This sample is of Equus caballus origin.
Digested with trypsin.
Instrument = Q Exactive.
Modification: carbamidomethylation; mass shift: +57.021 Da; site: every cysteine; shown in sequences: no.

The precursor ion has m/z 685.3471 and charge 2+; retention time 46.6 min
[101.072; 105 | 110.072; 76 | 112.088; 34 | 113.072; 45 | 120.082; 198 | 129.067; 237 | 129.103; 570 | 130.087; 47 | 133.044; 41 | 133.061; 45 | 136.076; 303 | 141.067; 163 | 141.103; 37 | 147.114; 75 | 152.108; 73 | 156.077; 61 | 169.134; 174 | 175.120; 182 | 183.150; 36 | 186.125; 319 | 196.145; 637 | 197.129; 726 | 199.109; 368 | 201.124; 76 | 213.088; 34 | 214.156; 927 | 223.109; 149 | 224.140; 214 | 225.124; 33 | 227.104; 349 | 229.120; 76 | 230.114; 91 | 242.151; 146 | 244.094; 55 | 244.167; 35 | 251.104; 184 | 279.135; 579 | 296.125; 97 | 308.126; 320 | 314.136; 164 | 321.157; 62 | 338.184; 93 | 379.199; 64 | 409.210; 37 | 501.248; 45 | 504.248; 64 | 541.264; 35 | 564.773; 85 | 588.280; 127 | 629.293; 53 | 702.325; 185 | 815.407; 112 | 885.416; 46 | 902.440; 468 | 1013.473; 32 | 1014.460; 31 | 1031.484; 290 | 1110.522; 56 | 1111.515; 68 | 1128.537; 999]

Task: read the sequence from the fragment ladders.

A precursor at m/z 685.3471 with charge 2+ means a neutral mass of 1368.680 Da.

Beginning at water plus a proton (19.018), read the y ions from the C-terminus:
y1 175.120: +156.102 = R
y2 338.184: +163.064 = Y
y3 501.248: +163.064 = Y
y4 588.280: +87.032 = S
y5 702.325: +114.045 = N
y6 815.407: +113.082 = L/I
y7 902.440: +87.033 = S
y8 1031.484: +129.044 = E
y9 1128.537: +97.053 = P
MH+ exceeds the last y ion by 241.15, corresponding to possibly L/I + Q

What the steps support is (241.15 Da)PESLNSYYR; they leave the rest open. I and L are not distinguished.

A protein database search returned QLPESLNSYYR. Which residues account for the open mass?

Gap 241.15 -> QL (241.143)
The peptide's calculated mass is 1368.667 Da.

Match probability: 99%
Ions assigned:
175.12 y1+
338.18 y2+
501.25 y3+
588.28 y4+
702.33 y5+
815.41 y6+
902.44 y7+
1031.48 y8+
1128.54 y9+
564.77 y9++
242.15 b2+
321.16 y2-NH3+
885.42 y7-NH3+
1013.47 y8-H2O+
1014.46 y8-NH3+
1110.52 y9-H2O+
1111.52 y9-NH3+
224.14 b2-H2O+
225.12 b2-NH3+
101.07 a1+
214.16 a2+
199.11 int PE-CO
201.12 int SL
223.11 int SY-CO
227.10 int PE
251.10 int SY
296.13 int PES-H2O
314.14 int PES
541.26 int PESLN
112.09 imm. R-NH3
136.08 imm. Y